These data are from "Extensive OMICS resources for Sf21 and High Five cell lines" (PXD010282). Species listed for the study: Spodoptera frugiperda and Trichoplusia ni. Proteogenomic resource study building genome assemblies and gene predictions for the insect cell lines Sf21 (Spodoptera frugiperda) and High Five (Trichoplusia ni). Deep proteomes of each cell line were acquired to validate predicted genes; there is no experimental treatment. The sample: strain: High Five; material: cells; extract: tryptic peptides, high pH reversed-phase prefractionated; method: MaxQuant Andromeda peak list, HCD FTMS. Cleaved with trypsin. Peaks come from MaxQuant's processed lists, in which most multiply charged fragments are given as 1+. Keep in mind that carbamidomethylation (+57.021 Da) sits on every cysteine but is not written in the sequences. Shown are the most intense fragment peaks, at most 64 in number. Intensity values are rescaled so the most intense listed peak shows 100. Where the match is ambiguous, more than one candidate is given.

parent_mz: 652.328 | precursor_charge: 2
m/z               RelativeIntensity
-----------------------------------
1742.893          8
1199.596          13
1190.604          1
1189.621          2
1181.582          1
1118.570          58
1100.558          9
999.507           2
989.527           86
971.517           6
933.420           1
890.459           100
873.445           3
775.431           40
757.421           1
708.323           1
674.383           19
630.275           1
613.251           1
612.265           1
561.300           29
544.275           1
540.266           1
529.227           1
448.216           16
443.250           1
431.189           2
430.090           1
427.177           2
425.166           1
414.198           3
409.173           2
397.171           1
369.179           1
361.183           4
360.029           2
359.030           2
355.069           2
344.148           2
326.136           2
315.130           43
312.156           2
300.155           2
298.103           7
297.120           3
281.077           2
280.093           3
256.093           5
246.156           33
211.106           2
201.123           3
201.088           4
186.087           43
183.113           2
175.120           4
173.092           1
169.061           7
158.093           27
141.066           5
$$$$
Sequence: NAEVDTLLSDAR
ID confidence: 99%
Modified residues: none
Formula: C53H90N16O22
Calculated monoisotopic mass: 1302.6416 Da
Explained intensity: 90%
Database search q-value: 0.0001
Organism: Trichoplusia ni
Residues the ladder does not order: N1-A2
Fragment ions: {"a2": 158.093, "b2-17": 169.061, "internal AE-28": 173.092, "y1": 175.120, "internal LS-18": 183.113, "b2": 186.087, "internal AE": 201.088, "internal LS": 201.123, "y2": 246.156, "b3-18": 297.120, "b3-17": 298.103, "internal AEV": 300.155, "b3": 315.130, "internal EVD-18": 326.136, "internal EVD": 344.148, "y3": 361.183, "b4-17": 397.171, "b4": 414.198, "y4-17": 431.189, "internal DTLL": 443.250, "y4": 448.216, "b5": 529.227, "y5-17": 544.275, "y5": 561.300, "b6-18": 612.265, "b6-17": 613.251, "b6": 630.275, "y6": 674.383, "y7-18": 757.421, "y7": 775.431, "y8": 890.459, "y9-18": 971.517, "y9": 989.527, "y10-18": 1100.558, "y10": 1118.570}